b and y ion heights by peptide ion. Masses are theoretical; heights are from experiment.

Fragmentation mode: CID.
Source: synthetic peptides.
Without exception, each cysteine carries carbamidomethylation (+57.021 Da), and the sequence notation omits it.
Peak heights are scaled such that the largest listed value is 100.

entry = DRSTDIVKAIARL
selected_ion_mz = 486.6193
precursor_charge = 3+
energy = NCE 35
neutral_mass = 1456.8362
# m/z	relative abundance	Ion
272.135	2	b2
272.184	2	y5++
288.125	1	b5++
288.203	1	y2
336.232	30	y6++
344.667	1	b6++
359.167	14	b3
359.240	14	y3
385.766	9	y7++
394.201	2	b7++
442.308	40	y8++
458.248	2	b8++
460.215	4	b4
472.324	31	y4
493.767	6	b9++
543.361	100	y5
550.309	3	b10++
550.345	3	y10++
575.242	51	b5
585.828	1	b11++
593.861	5	y11++
671.456	38	y6
688.326	36	b6
770.525	4	y7
787.394	57	b7
883.609	1	y8
915.489	2	b8
986.527	1	b9
998.636	1	y9
1099.611	1	b10
1099.683	1	y10
1170.648	1	b11
1186.715	1	y11

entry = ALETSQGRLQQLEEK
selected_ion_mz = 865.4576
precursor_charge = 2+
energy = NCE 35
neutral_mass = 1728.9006
# m/z	relative abundance	Ion
276.155	12	y2
314.171	2	b3
405.198	8	y3
415.219	2	b4
422.220	1	b8++
444.245	1	y7++
502.251	4	b5
518.282	22	y4
522.296	1	y8++
542.791	4	b10++
606.820	10	b11++
614.836	4	y10++
630.309	6	b6
646.341	11	y5
658.352	13	y11++
663.362	11	b12++
708.876	63	y12++
727.884	8	b13++
773.397	37	y13++
774.399	16	y6
792.405	8	b14++
843.432	38	b8
887.483	12	y7
956.516	25	b9
1043.584	6	y8
1084.575	65	b10
1100.606	26	y9
1212.633	49	b11
1228.664	7	y10
1315.696	15	y11
1325.717	54	b12
1416.744	8	y12
1454.760	100	b13
1545.787	3	y13
1583.802	46	b14

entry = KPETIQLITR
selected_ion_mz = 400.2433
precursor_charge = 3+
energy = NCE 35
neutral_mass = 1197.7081
# m/z	relative abundance	Ion
175.119	8	y1
178.102	1	b3++
195.129	6	y3++
226.155	3	b2
251.671	14	y4++
276.167	27	y2
285.168	7	b5++
315.700	29	y5++
349.198	100	b6++
355.198	2	b3
372.242	2	y6++
389.251	54	y3
405.740	8	b7++
456.245	7	b4
462.282	21	b8++
487.287	7	y8++
502.335	62	y4
512.805	4	b9++
535.814	2	y9++
569.329	24	b5
630.393	9	y5
697.388	17	b6
810.472	5	b7

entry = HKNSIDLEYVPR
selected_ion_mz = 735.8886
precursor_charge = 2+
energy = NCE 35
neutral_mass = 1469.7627
# m/z	relative abundance	Ion
266.161	16	b2
272.172	9	y2
348.177	1	b6++
371.240	5	y3
380.204	3	b3
404.719	1	b7++
467.236	2	b4
469.241	1	b8++
534.303	21	y4
546.290	1	y9++
550.772	1	b9++
580.320	10	b5
600.306	1	b10++
603.312	1	y10++
648.833	1	b11++
663.346	11	y5
667.359	60	y11++
695.347	26	b6
776.430	41	y6
808.431	5	b7
891.457	30	y7
937.474	10	b8
1004.541	11	y8
1091.573	33	y9
1100.537	6	b9
1199.605	14	b10
1205.616	100	y10
1296.658	1	b11
1333.711	5	y11

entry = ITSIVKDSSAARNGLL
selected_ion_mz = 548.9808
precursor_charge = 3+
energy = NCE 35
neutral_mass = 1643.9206
# m/z	relative abundance	Ion
215.139	6	b2
245.186	3	y2
302.171	1	b3
302.207	1	y3
357.716	3	y7++
379.226	1	b7++
401.233	2	y8++
415.255	2	b4
416.250	2	y4
422.742	1	b8++
466.258	6	b9++
501.777	3	b10++
502.262	3	y10++
514.324	6	b5
537.295	72	b11++
566.309	2	y11++
572.352	2	y5
615.346	12	b12++
615.844	12	y12++
642.419	2	b6
643.389	7	y6
672.367	5	b13++
672.386	5	y13++
700.878	25	b14++
714.426	6	y7
715.902	40	y14++
757.420	100	b15++
757.445	100	b7
766.426	13	y15++
801.458	1	y8
844.477	2	b8
888.490	1	y9
931.509	1	b9
1002.547	1	b10
1003.517	1	y10
1131.612	1	y11
1230.680	1	y12

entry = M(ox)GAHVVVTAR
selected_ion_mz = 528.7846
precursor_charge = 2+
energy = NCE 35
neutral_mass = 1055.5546
# m/z	relative abundance	Ion
175.119	21	y1
205.064	16	b2
246.156	5	y2
273.174	2	y5++
276.101	20	b3
347.204	16	y3
355.686	4	b7++
391.238	45	y7++
413.160	28	b4
426.756	15	y8++
446.272	37	y4
455.267	13	y9++
512.229	85	b5
545.341	100	y5
611.297	22	b6
644.409	77	y6
710.365	14	b7
781.468	75	y7
811.413	6	b8
852.505	5	y8
882.450	15	b9
909.526	15	y9

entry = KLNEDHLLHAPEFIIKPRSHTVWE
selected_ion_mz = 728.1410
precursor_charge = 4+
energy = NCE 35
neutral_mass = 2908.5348
# m/z	relative abundance	Ion
242.186	1	b2
243.140	1	b4++
284.152	1	b7+++
305.487	1	y7+++
334.140	18	y2
336.161	1	y5++
356.229	1	b3
367.533	1	b9+++
369.182	4	b6++
391.212	1	b10+++
418.231	1	y10+++
423.563	1	b11+++
425.725	6	b7++
433.208	1	y3
466.577	1	b12+++
482.267	6	b8++
485.272	1	b4
506.254	3	y8++
515.600	1	b13+++
534.256	1	y4
550.796	9	b9++
553.295	2	b14+++
570.301	3	y9++
580.314	3	y14+++
586.315	21	b10++
600.299	16	b5
626.844	4	y10++
633.688	8	b16+++
634.841	2	b11++
649.679	16	y16+++
666.039	1	b17+++
671.315	4	y5
683.385	4	y11++
687.374	27	y17+++
699.362	8	b12++
718.072	2	b18+++
737.358	6	b6
747.083	1	b19+++
756.920	5	y12++
758.347	3	y6
770.755	26	y19+++
772.896	11	b13++
792.769	9	b20+++
821.441	5	y13++
826.452	12	b21+++
829.438	24	b14++
850.442	22	b7
852.112	6	y21+++
859.475	100	b22+++
869.967	56	y14++
885.981	24	b15++
890.126	14	y22+++
905.486	24	y15++
914.448	2	y7
921.501	17	b23+++
950.028	2	b16++
963.526	13	b8
974.015	28	y16++
998.554	1	b17++
1011.501	17	y8
1030.557	10	y17++
1076.605	1	b18++
1087.099	1	y18++
1100.585	2	b9
1139.596	4	y9
1155.629	1	y19++
1171.622	6	b10
1188.650	1	b20++
1252.680	2	y10
1268.675	1	b11
1277.664	1	y21++
1288.708	1	b22++
1334.685	1	y22++
1365.764	1	y11
1381.748	1	b23++
1397.717	1	b12
1512.832	1	y12
1544.786	1	b13
1641.875	1	y13
1657.870	1	b14
1738.927	1	y14

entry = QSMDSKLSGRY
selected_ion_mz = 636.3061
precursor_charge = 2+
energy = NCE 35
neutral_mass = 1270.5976
# m/z	relative abundance	Ion
182.081	1	y1
216.098	3	b2
298.164	1	y5++
338.182	2	y2
339.150	1	b6++
347.138	2	b3
362.211	2	y6++
395.204	18	y3
439.208	1	b8++
462.165	3	b4
463.241	4	y8++
482.236	76	y4
528.761	2	y9++
545.769	12	b10++
549.197	5	b5
595.320	100	y5
677.292	1	b6
723.415	16	y6
790.376	5	b7
810.447	34	y7
877.408	2	b8
925.474	5	y8
934.430	1	b9
1056.514	1	y9
1090.531	1	b10
1143.546	1	y10

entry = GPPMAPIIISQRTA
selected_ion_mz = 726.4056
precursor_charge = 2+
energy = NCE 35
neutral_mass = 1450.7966
# m/z	relative abundance	Ion
252.134	2	b3
347.204	2	y3
383.175	4	b4
451.277	1	y8++
454.212	39	b5
475.262	3	y4
499.803	1	y9++
535.322	1	y10++
551.265	2	b6
562.294	21	y5
600.842	1	y11++
631.358	7	b12++
649.368	15	y12++
664.349	7	b7
675.378	14	y6
681.882	14	b13++
697.895	7	y13++
777.433	10	b8
788.462	9	y7
890.517	15	b9
901.547	2	y8
977.549	2	b10
998.599	100	y9
1069.636	14	y10
1105.607	1	b11
1200.677	4	y11
1261.708	1	b12
1297.730	18	y12
1362.756	1	b13

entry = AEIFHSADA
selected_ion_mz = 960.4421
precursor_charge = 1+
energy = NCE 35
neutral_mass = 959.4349
# m/z	relative abundance	Ion
314.171	1	b3
363.151	1	y4
461.239	1	b4
500.210	28	y5
598.298	53	b5
647.278	21	y6
685.330	46	b6
756.367	40	b7
760.362	17	y7
871.394	100	b8
889.405	25	y8

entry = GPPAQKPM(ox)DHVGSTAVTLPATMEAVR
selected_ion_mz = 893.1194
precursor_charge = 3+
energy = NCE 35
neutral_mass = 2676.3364
# m/z	relative abundance	Ion
252.134	1	b3
274.187	1	y2
290.166	1	b6++
303.157	1	y5++
323.171	1	b4
345.224	1	y3
389.200	1	y7++
412.210	1	b8++
437.726	2	y8++
451.230	3	b5
474.267	1	y4
494.268	1	y9++
538.253	1	b10++
579.325	3	b6
587.787	7	b11++
594.326	1	y11++
605.308	2	y5
616.298	4	b12++
659.814	2	b13++
676.378	2	b7
680.369	1	y13++
706.355	4	y6
710.338	4	b14++
745.856	27	b15++
752.395	1	y15++
777.392	7	y7
795.391	37	b16++
823.413	4	b8
845.914	22	b17++
870.459	24	y17++
874.445	100	y8
902.457	16	b18++
927.973	1	y18++
938.440	3	b9
950.983	3	b19++
986.501	3	b20++
987.529	10	y9
1001.490	1	y19++
1037.025	2	b21++
1050.017	8	y20++
1075.499	4	b10
1088.577	26	y10
1102.546	3	b22++
1114.064	3	y21++
1167.067	3	b23++
1174.567	3	b11
1178.093	2	y22++
1187.645	17	y11
1202.585	3	b24++
1213.612	4	y23++
1231.589	1	b12
1252.120	3	b25++
1258.682	5	y12
1262.138	3	y24++
1318.621	1	b13
1359.730	2	y13
1419.669	1	b14
1446.762	1	y14
1490.706	1	b15
1503.784	5	y15
1589.774	1	b16
1602.852	1	y16
1690.822	1	b17
1739.911	1	y17
1803.906	1	b18

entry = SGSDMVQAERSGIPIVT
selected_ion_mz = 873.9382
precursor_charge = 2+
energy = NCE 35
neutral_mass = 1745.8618
# m/z	relative abundance	Ion
332.218	1	y3
347.120	1	b4
429.271	31	y4
478.160	1	b5
531.238	1	b10++
542.355	1	y5
574.754	1	b11++
577.229	1	b6
585.828	1	y11++
599.376	1	y6
603.264	1	b12++
635.362	1	y12++
659.806	5	b13++
686.408	2	y7
700.882	1	y13++
705.287	1	b7
708.333	7	b14++
764.875	20	b15++
776.324	1	b8
801.911	1	y15++
814.409	25	b16++
830.422	1	y16++
842.509	4	y8
905.367	2	b9
971.552	2	y9
1042.589	2	y10
1061.468	4	b10
1148.500	2	b11
1170.648	3	y11
1205.521	2	b12
1269.716	1	y12
1318.606	100	b13
1400.757	1	y13
1415.658	1	b14
1515.784	1	y14
1528.742	1	b15
1627.811	1	b16

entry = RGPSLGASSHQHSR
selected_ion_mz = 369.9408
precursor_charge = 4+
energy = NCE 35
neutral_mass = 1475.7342
# m/z	relative abundance	Ion
133.741	1	y3+++
156.095	1	b3++
175.119	1	y1
176.428	1	y4+++
199.611	5	b4++
200.109	1	y3++
214.130	1	b2
222.114	1	y5+++
251.125	1	y6+++
256.153	2	b5++
262.151	1	y2
264.138	1	y4++
280.135	2	y7+++
284.664	6	b6++
303.814	6	y8+++
311.183	3	b3
317.498	1	b10+++
320.182	3	b7++
322.822	50	y9+++
332.667	1	y5++
360.184	1	b11+++
360.516	5	y10+++
363.698	2	b8++
376.183	2	y6++
389.527	1	y11+++
398.215	21	b4
399.210	5	y3
405.871	1	b12+++
419.699	29	y7++
421.878	1	y12+++
434.881	1	b13+++
455.218	19	y8++
475.744	2	b10++
483.729	100	y9++
511.299	16	b5
527.268	1	y4
540.271	3	y10++
568.320	5	b6
583.787	1	y11++
608.302	1	b12++
639.357	1	b7
664.327	1	y5
813.421	1	b9